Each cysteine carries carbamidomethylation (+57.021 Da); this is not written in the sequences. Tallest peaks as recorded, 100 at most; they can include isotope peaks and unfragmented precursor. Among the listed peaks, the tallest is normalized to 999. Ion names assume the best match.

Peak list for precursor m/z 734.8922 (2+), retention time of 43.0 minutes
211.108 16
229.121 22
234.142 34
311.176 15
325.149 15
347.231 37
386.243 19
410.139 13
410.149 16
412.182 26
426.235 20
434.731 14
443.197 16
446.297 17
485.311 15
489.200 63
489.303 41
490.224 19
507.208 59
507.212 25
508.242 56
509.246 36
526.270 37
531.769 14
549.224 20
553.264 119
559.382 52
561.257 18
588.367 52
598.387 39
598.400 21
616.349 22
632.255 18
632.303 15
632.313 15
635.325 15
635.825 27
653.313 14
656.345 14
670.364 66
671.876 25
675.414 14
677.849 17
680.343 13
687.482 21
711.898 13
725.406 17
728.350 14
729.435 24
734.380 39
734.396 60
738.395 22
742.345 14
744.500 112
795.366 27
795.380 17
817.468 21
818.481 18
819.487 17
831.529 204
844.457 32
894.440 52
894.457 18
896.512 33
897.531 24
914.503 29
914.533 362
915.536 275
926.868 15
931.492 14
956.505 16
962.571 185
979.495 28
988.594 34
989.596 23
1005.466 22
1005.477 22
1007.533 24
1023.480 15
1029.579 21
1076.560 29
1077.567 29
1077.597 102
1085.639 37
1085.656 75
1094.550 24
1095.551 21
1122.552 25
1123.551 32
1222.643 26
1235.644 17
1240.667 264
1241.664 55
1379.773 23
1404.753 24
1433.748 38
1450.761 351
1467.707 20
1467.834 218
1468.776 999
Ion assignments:
234.142 y2
347.231 y3
446.297 y4
559.382 y5
687.482 y6
744.500 y7
831.529 y8
962.571 y9
1077.597 y10
1240.667 y11
670.364 y12^2
229.121 b2
507.208 b4
1023.480 b9
1122.552 b10
1235.644 b11
1222.643 y11-H2O
211.108 b2-H2O
489.200 b4-H2O
1005.466 b9-H2O
553.264 b10-NH3^2
1094.550 a10
1468.776 prec
386.243 int SGKL
410.139 int YDM
1095.551 a10 M+1
1123.551 b10 M+1
1241.664 y11 M+1
ID: EVYDMSGKLVISK
Confidence in the match: firm
Also possible: none
Elemental formula: C65H109N15O21S
Calculated monoisotopic mass: 1467.7643 Da
Precursor error: +3.8 ppm
Intensity explained: 48%
Precursor neutral mass: 1467.770 Da
Cleavage: one end was not made by the enzyme

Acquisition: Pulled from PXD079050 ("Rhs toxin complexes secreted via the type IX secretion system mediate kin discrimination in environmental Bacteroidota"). The sample analysed here came from Chryseobacterium nematophagum. Sample details: material: culture supernatant (secreted proteins); genotype: wild type; time: overnight culture; extract: TCA precipitation. Proteolysis: trypsin. MS/MS acquired on timsTOF HT.